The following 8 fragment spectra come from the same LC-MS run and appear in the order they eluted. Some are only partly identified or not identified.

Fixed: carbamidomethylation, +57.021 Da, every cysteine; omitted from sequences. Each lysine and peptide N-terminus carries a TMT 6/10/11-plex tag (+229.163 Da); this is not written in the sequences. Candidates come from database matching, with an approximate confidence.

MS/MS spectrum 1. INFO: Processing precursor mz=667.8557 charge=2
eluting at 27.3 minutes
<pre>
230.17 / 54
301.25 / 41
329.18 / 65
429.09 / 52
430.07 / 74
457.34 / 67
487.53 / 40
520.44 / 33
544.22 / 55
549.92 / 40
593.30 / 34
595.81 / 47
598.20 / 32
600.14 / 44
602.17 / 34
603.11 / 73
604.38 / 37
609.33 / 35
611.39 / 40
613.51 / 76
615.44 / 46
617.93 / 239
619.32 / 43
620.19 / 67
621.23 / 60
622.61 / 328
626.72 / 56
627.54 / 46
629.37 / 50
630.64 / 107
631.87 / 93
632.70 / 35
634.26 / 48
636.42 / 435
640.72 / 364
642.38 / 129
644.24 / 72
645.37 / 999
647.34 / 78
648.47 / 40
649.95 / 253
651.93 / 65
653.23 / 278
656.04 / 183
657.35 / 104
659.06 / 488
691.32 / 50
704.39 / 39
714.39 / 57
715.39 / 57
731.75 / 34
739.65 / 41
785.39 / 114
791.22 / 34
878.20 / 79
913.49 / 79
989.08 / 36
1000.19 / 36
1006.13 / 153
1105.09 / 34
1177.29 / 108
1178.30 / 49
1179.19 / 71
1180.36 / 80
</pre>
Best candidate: VQSLQQSCR
Confidence: 99%
Not ruled out: none found
Mods: only the fixed ones | Chemical formula: C51[13C]4H96N17[15N]O18S | Taxon: Homo sapiens
Peak labels: 301.25 [a_1], 329.18 [b_1], 457.34 [b_2], 544.22 [b_3], 629.37 [a_4], 657.35 [b_4], 659.06 [parent-H2O^2], 785.39 [b_5], 913.49 [b_6]

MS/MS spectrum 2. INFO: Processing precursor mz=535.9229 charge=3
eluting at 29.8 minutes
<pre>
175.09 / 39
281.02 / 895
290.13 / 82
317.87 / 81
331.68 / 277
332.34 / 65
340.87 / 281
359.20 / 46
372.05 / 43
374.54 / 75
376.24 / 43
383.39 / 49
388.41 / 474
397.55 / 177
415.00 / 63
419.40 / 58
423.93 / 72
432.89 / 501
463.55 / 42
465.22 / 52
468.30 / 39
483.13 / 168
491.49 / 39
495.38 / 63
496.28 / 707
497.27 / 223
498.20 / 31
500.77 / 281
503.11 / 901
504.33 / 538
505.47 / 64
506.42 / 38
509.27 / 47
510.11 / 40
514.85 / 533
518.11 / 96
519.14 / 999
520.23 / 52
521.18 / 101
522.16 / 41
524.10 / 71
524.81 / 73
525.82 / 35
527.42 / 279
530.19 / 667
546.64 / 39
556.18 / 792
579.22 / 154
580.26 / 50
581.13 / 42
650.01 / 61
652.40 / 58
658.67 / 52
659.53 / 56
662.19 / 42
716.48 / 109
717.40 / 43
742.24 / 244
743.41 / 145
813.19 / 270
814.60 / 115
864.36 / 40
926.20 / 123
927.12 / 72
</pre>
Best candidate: EHPSLAYCEDR
Confidence: 99%
Not ruled out: none found
Mods: only the fixed ones | Chemical formula: C65[13C]4H105N18[15N]O23S
Peak labels: 175.09 [y_1], 290.13 [y_2], 340.87 [b_4^2], 359.20 [b_1], 388.41 [b_5-H2O^2], 397.55 [b_5^2], 432.89 [b_6^2], 468.30 [a_2], 496.28 [b_2], 497.27 [b_2+i], 530.19 [parent-H2O^3], 556.18 [y_9^2], 579.22 [y_4], 580.26 [y_4+i], 716.48 [b_10^2], 742.24 [y_5], 743.41 [y_5+i], 813.19 [y_6], 864.36 [b_6]

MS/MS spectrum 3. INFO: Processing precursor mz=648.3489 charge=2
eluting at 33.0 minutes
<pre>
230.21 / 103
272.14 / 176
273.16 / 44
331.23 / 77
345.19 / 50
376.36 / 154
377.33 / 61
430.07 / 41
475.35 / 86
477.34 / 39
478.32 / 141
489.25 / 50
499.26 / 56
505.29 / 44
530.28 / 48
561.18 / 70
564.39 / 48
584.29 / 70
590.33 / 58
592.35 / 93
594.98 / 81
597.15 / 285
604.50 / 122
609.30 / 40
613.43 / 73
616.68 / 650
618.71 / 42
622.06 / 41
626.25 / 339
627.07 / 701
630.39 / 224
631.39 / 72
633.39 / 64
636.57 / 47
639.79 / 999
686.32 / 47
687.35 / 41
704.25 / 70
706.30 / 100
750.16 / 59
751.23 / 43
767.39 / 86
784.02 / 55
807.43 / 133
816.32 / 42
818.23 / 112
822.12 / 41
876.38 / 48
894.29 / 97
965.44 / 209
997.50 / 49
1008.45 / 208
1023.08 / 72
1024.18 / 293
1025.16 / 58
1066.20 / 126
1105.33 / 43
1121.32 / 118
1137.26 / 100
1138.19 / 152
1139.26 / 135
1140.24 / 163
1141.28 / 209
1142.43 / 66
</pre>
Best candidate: TFNNTSNLR
Confidence: 99%
Not ruled out: none found
Mods: only the fixed ones | Chemical formula: C52[13C]4H91N16[15N]O18 | Taxon: Homo sapiens
Peak labels: 331.23 [b_1], 478.32 [b_2], 489.25 [y_4], 564.39 [a_3], 590.33 [y_5], 592.35 [b_3], 686.32 [y_6-H2O], 704.25 [y_6], 706.30 [b_4], 807.43 [b_5], 818.23 [y_7], 876.38 [b_6-H2O], 894.29 [b_6], 965.44 [y_8], 1008.45 [b_7], 1121.32 [b_8]

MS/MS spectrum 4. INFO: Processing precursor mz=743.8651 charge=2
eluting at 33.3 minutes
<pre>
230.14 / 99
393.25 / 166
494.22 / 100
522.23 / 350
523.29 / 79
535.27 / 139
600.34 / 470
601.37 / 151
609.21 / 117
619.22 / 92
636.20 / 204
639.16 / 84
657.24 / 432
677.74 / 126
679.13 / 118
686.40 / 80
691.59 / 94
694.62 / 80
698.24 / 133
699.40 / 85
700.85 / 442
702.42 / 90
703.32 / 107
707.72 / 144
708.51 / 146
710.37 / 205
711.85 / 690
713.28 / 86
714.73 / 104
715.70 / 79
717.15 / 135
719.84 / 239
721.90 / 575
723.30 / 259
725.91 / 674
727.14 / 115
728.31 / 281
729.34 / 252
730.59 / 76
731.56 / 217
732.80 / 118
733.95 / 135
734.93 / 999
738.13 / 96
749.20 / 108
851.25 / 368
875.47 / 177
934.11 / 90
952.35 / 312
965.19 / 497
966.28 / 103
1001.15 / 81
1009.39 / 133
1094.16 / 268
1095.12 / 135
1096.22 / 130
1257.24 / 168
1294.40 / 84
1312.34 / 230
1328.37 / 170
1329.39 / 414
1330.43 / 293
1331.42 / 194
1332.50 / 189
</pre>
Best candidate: YESELTGSSER
Confidence: 99%
Not ruled out: none found
Mods: only the fixed ones | Chemical formula: C59[13C]4H100N15[15N]O25 | Taxon: Homo sapiens
Peak labels: 393.25 [b_1], 494.22 [a_2], 522.23 [b_2], 523.29 [b_2+i], 535.27 [y_5], 609.21 [b_3], 636.20 [y_6], 734.93 [parent-H2O^2], 738.13 [b_4], 749.20 [y_7], 851.25 [b_5], 952.35 [b_6], 965.19 [y_9], 966.28 [y_9+i], 1009.39 [b_7], 1094.16 [y_10], 1095.12 [y_10+i], 1294.40 [b_10-H2O], 1312.34 [b_10]

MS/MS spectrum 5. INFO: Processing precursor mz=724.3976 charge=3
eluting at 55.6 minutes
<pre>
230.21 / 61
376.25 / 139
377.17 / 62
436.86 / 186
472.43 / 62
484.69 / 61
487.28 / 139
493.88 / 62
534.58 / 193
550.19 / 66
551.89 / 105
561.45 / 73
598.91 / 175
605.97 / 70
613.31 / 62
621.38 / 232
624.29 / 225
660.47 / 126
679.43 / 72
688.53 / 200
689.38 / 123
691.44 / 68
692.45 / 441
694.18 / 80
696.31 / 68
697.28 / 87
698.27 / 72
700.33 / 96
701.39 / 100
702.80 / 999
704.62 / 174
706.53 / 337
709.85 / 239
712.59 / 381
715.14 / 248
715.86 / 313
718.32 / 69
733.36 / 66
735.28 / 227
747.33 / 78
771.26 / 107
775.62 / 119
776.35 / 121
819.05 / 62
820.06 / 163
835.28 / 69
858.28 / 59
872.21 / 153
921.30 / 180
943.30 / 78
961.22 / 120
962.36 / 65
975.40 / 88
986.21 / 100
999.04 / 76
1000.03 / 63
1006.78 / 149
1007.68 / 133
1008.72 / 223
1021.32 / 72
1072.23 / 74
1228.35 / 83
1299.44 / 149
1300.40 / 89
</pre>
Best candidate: VAVNSASQLEAHNSGTK
Confidence: 99%
Not ruled out: none found
Mods: only the fixed ones | Chemical formula: C86[13C]8H157N25[15N]2O31 | Taxon: Homo sapiens
Peak labels: 376.25 [y_1], 436.86 [y_6^2], 472.43 [y_7^2], 484.69 [b_8-H2O^2], 493.88 [b_8^2], 550.19 [b_9^2], 605.97 [b_10-H2O^2], 613.31 [b_4], 621.38 [y_4], 700.33 [b_5], 709.85 [b_12-H2O^2], 735.28 [y_5], 771.26 [b_6], 776.35 [b_13^2], 858.28 [b_7], 872.21 [y_6], 943.30 [y_7], 1299.44 [b_11], 1300.40 [b_11+i]

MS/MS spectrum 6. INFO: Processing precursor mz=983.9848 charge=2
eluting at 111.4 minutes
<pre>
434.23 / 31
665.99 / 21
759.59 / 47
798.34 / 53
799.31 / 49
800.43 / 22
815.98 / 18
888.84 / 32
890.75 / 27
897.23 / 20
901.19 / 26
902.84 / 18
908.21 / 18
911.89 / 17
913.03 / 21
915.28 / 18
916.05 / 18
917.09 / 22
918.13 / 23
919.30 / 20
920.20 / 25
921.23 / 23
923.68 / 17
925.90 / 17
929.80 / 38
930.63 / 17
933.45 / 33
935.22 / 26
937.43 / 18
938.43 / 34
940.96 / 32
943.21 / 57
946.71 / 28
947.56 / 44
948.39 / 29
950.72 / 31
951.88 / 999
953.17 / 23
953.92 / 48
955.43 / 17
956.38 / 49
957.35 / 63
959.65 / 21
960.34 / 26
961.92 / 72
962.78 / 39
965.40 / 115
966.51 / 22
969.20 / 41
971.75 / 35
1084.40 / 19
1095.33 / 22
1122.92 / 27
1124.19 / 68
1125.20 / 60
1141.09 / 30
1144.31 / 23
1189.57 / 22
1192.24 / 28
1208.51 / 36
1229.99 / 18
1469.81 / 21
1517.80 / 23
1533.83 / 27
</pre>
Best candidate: AEM(+15.99)TCSGILPIDQMR
Confidence: 60%
Not ruled out: none found
Peak labels: 434.23 [y_3], 759.59 [y_6], 965.40 [b_7-NH3], 966.51 [b_7-NH3+i], 1095.33 [b_8], 1208.51 [b_9], 1533.83 [b_12]

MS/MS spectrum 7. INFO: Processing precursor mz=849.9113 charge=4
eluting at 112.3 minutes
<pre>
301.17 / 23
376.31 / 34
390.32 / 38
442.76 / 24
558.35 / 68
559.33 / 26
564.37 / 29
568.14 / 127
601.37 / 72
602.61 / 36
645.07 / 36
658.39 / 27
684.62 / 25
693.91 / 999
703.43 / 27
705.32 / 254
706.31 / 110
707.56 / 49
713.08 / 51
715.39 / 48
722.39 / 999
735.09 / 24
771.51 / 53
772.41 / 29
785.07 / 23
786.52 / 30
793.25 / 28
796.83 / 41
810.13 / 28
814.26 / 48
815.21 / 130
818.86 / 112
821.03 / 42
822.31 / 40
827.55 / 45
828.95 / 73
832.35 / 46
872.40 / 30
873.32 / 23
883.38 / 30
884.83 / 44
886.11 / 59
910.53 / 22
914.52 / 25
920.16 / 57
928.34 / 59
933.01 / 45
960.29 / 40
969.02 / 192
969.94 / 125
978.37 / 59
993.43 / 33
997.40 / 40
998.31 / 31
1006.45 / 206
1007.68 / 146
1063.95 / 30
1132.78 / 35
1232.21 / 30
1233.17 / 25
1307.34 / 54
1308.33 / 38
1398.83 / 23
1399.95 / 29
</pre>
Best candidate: CPAFPNSCTCTQDSVGPPGPPGPAGGPGAK
Confidence: 99%
Not ruled out: none found
Mods: only the fixed ones | Chemical formula: C139[13C]8H228N38[15N]2O46S3 | Taxon: Homo sapiens
Peak labels: 376.31 [y_1], 390.32 [b_1], 558.35 [b_3], 559.33 [b_3+i], 568.14 [y_11^2], 601.37 [y_4], 658.39 [y_5], 705.32 [b_4], 706.31 [b_4+i], 715.39 [y_6], 722.39 [y_15^2], 771.51 [y_16^2], 786.52 [y_7], 815.21 [y_17^2], 872.40 [y_18^2], 883.38 [y_8], 969.02 [b_15-H2O^2], 1006.45 [b_16^2]

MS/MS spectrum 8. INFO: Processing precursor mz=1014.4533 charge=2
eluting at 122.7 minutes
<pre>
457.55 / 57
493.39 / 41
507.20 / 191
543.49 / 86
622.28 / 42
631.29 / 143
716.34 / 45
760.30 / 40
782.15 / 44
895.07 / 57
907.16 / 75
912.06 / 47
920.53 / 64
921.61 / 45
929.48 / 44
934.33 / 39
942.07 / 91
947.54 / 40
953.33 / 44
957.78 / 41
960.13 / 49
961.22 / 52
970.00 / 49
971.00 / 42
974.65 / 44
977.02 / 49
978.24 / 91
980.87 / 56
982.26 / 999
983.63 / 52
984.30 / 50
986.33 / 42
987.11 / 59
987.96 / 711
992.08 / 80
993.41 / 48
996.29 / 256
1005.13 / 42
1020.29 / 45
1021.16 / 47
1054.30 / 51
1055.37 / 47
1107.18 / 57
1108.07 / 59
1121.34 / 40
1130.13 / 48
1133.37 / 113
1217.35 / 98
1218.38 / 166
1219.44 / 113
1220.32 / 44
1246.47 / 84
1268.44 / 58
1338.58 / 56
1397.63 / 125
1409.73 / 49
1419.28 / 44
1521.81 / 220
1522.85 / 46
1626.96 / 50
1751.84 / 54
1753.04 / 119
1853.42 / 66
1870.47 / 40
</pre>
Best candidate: GDNDEFLLLCDGCDR
Confidence: 99%
Not ruled out: none found
Mods: only the fixed ones | Chemical formula: C80[13C]4H131N22[15N]O31S2 | Taxon: Homo sapiens
Peak labels: 507.20 [y_4], 631.29 [b_4], 760.30 [b_5], 782.15 [y_6], 895.07 [y_7], 907.16 [b_6], 1020.29 [b_7], 1121.34 [y_9], 1133.37 [b_8], 1218.38 [a_9], 1246.47 [b_9], 1268.44 [y_10], 1397.63 [y_11], 1521.81 [b_11], 1522.85 [b_11+i]

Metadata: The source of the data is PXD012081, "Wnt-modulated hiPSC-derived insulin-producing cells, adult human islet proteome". This sample is of Homo sapiens origin. Sample conditions: run type: fraction series; material: hiPSC-derived pancreatic endocrine cells and adult pancreatic islets (mixed in TMT pool); extract: basic pH reversed-phase peptide fraction. Peptides were produced with trypsin as the protease. Which instrument and fragmentation? Orbitrap Fusion and CID. Low-resolution MS/MS; allow 0.5 m/z on fragment masses.